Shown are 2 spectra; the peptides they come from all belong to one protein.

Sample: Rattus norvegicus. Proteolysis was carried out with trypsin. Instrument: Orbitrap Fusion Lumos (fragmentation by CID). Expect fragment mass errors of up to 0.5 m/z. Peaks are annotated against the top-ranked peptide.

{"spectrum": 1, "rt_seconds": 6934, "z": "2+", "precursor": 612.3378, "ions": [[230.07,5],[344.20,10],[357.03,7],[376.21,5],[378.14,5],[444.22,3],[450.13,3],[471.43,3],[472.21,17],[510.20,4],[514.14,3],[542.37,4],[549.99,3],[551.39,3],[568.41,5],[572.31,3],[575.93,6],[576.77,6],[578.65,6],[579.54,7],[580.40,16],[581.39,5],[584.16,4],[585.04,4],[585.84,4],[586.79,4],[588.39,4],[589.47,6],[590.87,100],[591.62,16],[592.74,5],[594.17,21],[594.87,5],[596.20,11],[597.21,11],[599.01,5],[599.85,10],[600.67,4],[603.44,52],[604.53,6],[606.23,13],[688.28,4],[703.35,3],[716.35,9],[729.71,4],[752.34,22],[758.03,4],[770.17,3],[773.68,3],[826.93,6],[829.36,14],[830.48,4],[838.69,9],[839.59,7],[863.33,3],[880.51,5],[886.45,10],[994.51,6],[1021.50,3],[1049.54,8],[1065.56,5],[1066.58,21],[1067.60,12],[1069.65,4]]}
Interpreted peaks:
y6 752.34
y7 +Q 880.51
b1 +[TMT6plex]-N 344.20
b2 +Q 472.21
b4 +PF 716.35
b5 +L 829.36
b6 +G 886.45
b7 +Y 1049.54
y3-NH3 378.14
b3-H2O 551.39
a2 444.22
a7 1021.50
prec-H2O++ 603.44
b5 iso1 830.48
Peptide call: [TMT6plex]-NQPFLGYR (confident, 99%)

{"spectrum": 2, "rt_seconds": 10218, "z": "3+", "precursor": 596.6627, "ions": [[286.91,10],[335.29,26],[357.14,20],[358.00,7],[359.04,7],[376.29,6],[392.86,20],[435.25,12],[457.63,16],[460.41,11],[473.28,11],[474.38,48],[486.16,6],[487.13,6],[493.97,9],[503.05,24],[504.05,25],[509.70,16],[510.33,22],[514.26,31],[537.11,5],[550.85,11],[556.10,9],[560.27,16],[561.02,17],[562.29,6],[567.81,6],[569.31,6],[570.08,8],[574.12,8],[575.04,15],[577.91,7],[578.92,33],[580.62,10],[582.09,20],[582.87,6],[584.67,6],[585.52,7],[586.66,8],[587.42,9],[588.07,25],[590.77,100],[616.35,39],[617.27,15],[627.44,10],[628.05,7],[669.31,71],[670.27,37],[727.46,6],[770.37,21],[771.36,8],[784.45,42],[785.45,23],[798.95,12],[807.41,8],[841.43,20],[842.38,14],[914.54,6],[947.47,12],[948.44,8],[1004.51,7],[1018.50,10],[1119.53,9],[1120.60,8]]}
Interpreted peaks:
y3 +FIR 435.25
y5 +PH 669.31
y5++ 335.29
y6 +T 770.37
y7 +A 841.43
y8 +Y 1004.51
y10++ +PA 586.66
b3 +[TMT6plex]-SWL 616.35
b5 +PA 784.45
b5++ 392.86
b6 +Y 947.47
b6++ 474.38
b7 +A 1018.50
b7++ 509.70
b8 +T 1119.53
b8++ 560.27
b12++ 807.41
y10-H2O++ 577.91
y12-H2O++ 727.46
prec-H2O+++ 590.77
b3 iso1 617.27
y5 iso1 670.27
y6 iso1 771.36
b5 iso1 785.45
b6 iso1 948.44
b8 iso1 1120.60
Peptide call: [TMT6plex]-SWLPAYATPHFIR (confident, 99%)

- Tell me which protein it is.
  Long-chain fatty acid transport protein 5 (Slc27a5, Q9ES38).

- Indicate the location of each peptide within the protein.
  NQPFLGYR (502-509), SWLPAYATPHFIR (618-630).

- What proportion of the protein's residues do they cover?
  The peptides cover 21 of the 690 residues, i.e. 3%.